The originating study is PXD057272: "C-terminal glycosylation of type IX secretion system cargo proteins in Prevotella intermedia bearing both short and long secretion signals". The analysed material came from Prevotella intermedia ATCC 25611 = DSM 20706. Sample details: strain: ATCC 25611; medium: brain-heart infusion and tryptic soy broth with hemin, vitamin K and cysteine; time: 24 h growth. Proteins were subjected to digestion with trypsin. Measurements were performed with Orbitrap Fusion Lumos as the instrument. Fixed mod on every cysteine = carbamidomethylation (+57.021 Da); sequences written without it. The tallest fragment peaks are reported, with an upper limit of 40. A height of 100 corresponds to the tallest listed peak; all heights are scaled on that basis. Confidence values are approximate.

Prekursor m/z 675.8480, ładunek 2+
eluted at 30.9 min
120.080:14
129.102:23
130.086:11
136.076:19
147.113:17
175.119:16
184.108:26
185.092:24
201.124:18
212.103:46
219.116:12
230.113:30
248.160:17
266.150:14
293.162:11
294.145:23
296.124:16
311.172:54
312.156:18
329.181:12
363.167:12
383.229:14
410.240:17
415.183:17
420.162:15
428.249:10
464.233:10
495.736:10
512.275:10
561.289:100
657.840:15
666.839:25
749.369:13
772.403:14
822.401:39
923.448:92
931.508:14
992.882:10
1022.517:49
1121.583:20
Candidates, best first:
  QTVVTFNPSETK [0.99]
Chemical formula: C59H95N15O21
Precursor error: -0.9 ppm
Bonds covered: 8 of 11
Termini: one end was not made by the enzyme
Order not shown by the fragments: Q1-T2, F6-N7, S9-E10
Explained peaks:
120.08: F immonium
129.10: y1-H2O
130.09: y1-NH3
147.11: y1
185.09: int. PS
201.12: int. TV
212.10: b2-H2O
230.11: b2
248.16: y2
311.17: b3-H2O
312.16: b3-NH3
329.18: b3
363.17: int. TFN
410.24: b4-H2O
415.18: int. PSET
428.25: b4
464.23: y4
512.28: b5-NH3
561.29: y5
666.84: precursor-H2O^2
772.40: b7-H2O
822.40: y7
923.45: y8
1022.52: y9
1121.58: y10